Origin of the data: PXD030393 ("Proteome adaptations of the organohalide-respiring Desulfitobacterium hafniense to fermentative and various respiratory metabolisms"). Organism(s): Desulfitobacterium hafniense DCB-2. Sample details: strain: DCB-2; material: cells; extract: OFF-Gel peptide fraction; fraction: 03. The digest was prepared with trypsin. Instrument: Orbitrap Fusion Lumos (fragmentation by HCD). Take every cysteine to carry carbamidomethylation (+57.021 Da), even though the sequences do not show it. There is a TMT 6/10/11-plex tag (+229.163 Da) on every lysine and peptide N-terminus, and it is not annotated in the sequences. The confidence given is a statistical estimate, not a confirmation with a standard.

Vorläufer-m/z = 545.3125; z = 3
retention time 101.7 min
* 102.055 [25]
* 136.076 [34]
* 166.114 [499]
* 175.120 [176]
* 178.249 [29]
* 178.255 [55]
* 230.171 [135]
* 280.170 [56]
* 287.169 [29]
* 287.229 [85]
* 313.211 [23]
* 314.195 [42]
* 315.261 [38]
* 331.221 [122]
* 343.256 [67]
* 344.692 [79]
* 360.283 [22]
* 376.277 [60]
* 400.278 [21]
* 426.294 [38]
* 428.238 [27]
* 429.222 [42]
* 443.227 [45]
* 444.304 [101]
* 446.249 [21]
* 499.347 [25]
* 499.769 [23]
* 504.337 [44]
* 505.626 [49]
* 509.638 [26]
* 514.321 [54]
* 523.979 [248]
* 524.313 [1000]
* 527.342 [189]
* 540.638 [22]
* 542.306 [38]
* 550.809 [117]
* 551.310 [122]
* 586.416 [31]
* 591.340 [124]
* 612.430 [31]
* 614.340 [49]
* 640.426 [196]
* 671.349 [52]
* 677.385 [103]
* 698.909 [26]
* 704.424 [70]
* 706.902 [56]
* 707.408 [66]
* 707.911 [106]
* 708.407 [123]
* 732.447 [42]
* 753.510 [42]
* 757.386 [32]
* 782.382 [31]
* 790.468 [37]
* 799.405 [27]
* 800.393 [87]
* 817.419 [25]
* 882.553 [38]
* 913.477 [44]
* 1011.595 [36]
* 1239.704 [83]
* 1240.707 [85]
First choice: ITM(+15.99)IIEEIDRR (high, 99%)
Modified residues: oxidation on M3; Intensity explained: 53%; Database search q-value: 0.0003; From protein: Alpha-1,4 glucan phosphorylase (Dhaf_3199, B8G1G6); Location: 379-389; Organism: Desulfitobacterium hafniense; Observed mass: 1632.916 Da
Labelled peaks:
166.114 → y2++
523.979 → p-CH4SO+++
640.426 → b4-CH4SO+
527.342 → b3-CH4SO+
175.120 → y1+
230.171 → intact tag
591.340 → b3+
331.221 → y2+
444.304 → b2+
800.393 → y6-NH3+
1240.707 → b9-CH4SO+ iso1
1239.704 → b9-CH4SO+
344.692 → y5++
704.424 → b4+
343.256 → b1+
280.170 → y4++
671.349 → y5-NH3+
913.477 → y7-NH3+
429.222 → y3-NH3+
314.195 → y2-NH3+
753.510 → b5-CH4SO+
542.306 → y4-NH3+
882.553 → b6-CH4SO+
426.294 → b2-H2O+
315.261 → a1+
1011.595 → b7-CH4SO+
428.238 → y3-H2O+
799.405 → y6-H2O+
102.055 → immonium E
817.419 → y6+
313.211 → y2-H2O+
446.249 → y3+
Likely co-fragmented peptide: NGIYIIDLQK, charge 3, m/z 545.67; its peaks: y1+ 376.277, y2+ 504.337, b3+ 514.321, b4+ 677.385, y4+ 732.447, b5+ 790.468